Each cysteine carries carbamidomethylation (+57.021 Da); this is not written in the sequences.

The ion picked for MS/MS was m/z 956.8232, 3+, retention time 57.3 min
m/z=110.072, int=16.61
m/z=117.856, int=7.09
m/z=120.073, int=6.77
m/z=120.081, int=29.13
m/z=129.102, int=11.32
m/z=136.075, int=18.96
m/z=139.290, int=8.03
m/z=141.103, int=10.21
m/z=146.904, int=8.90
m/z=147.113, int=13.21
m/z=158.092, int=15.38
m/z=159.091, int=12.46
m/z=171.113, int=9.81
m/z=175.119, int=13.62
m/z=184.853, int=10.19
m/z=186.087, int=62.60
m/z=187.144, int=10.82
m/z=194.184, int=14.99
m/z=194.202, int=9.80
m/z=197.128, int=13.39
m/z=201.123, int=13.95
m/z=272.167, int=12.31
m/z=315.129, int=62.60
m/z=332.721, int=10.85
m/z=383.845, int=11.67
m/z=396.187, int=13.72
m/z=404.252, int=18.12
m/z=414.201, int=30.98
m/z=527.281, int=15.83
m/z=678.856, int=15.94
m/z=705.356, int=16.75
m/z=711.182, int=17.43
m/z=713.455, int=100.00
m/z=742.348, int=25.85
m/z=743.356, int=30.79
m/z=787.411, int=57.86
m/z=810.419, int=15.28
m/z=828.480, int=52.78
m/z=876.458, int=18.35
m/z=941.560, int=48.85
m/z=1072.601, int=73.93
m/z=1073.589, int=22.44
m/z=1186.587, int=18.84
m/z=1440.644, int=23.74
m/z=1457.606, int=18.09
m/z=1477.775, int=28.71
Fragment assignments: 147.113 (y1), 404.252 (y4), 713.455 (y7), 828.480 (y8), 941.560 (y9), 1072.601 (y10), 1477.775 (y14), 186.087 (b2), 315.129 (b3), 414.201 (b4), 527.281 (b5), 129.102 (y1-H2O), 787.411 (y15-NH3^2), 396.187 (b4-H2O), 158.092 (a2), 171.113 (int. IG), 197.128 (int. PV), 201.123 (int. SI), 120.081 (Imm-F), 136.075 (Imm-Y)
Possible identities:
* NAEVLYSIESGNIGNSFMIDPVLGSIK selected as M+1, high
Modifications: none | Elemental formula: C127H203N31O42S | Monoisotopic mass: 2866.4423 Da | Cleavages seen: 11 of 26 | Species: Homo sapiens | Precursor neutral mass: 2867.448 Da (M+1 peak) | Order not shown by the fragments: N1-A2, Y6-I13, G14-F17, P21-L23, G24-I26

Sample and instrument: The specimen is from Homo sapiens. Digested with trypsin. Fragmentation | HCD.